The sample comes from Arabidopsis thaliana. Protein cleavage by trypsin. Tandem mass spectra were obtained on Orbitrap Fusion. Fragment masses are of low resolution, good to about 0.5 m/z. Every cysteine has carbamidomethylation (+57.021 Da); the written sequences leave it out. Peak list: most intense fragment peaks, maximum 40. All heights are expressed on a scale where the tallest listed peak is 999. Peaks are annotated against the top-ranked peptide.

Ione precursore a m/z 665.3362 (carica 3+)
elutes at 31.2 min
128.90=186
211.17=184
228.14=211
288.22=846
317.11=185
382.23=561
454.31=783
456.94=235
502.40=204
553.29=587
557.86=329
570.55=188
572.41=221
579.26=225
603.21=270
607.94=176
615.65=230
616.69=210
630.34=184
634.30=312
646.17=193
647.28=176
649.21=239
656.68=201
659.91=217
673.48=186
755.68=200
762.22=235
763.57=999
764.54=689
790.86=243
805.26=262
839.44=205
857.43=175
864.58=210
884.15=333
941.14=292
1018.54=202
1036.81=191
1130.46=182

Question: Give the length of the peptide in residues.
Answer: Residue count: 19.

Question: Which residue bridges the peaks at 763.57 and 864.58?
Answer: The match is threonine (T): gap 101.01, residue mass 101.05.

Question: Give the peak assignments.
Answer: y3 317.11 | y4 454.31 | y5 553.29 | y7 763.57 | y7^2+ 382.23 | y8 864.58 | y12^2+ 634.30 | y14^2+ 755.68 | y15^2+ 790.86 | y17^2+ 884.15 | y18^2+ 941.14 | b8 857.43 | b11 1130.46 | y10-18 1018.54 | b2-17 211.17 | b2 or y2-18 228.14 | b8-18 or b16^2+ 839.44

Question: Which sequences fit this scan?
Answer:
  LNADAKDETGDTPLVHAAR | 99%

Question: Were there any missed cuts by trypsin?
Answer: Uncut after K6; total 1.

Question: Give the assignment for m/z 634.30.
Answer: The signal at m/z 634.30 is annotated y12^2+: the last 12 residues (ETGDTPLVHAAR), charge 2+.

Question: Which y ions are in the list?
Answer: y3, y4, y5, y7, y8, y12, y14, y15, y17 and y18.